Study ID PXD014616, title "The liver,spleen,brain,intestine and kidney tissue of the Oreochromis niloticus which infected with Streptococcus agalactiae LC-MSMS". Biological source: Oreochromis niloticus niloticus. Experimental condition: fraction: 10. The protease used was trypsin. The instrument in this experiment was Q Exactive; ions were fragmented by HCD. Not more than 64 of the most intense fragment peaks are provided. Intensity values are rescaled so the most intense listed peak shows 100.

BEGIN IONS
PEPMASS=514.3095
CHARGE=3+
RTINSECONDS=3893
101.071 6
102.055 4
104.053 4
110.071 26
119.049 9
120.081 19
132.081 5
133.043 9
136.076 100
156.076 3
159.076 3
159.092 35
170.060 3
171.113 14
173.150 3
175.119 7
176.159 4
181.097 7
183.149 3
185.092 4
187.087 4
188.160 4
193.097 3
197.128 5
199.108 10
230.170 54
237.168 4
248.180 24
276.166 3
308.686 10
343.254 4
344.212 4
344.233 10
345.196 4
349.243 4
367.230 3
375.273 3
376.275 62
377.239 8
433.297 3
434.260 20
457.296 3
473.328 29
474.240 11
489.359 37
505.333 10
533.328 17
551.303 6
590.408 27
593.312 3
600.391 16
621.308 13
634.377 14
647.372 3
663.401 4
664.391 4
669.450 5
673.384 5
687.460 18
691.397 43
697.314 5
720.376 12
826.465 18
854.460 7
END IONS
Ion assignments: 376.28 is y_1 +K[TMT6plex], 489.36 is y_2 +L, 590.41 is y_3 +T, 687.46 is y_4 +P, 344.23 is y_4^2+, 377.24 is b_1 +[TMT6plex]-F, 434.26 is b_2 +G, 533.33 is b_3 +V, 634.38 is b_4 +T, 691.40 is b_5 +G, 854.46 is b_6 +Y, 669.45 is y_4-H2O, 673.38 is b_5-H2O, 349.24 is a_1, 505.33 is a_3, 663.40 is a_5, 826.47 is a_6, 159.08 is internal TG, 171.11 is internal PT-CO, 181.10 is internal PT-H2O, 199.11 is internal PT, 120.08 is Imm-F, 136.08 is Imm-Y, 230.17 is intact tag
Top hit: [TMT6plex]-FGVTGYPTLK[TMT6plex] (prob. 99%)
Mods: a TMT 6/10/11-plex tag on the N-terminus and a TMT 6/10/11-plex tag on K10
Calculated monoisotopic mass: 1539.9067 Da
Share of listed intensity explained: 63%
Cleavages seen: 9 of 9
Order taken from the database: none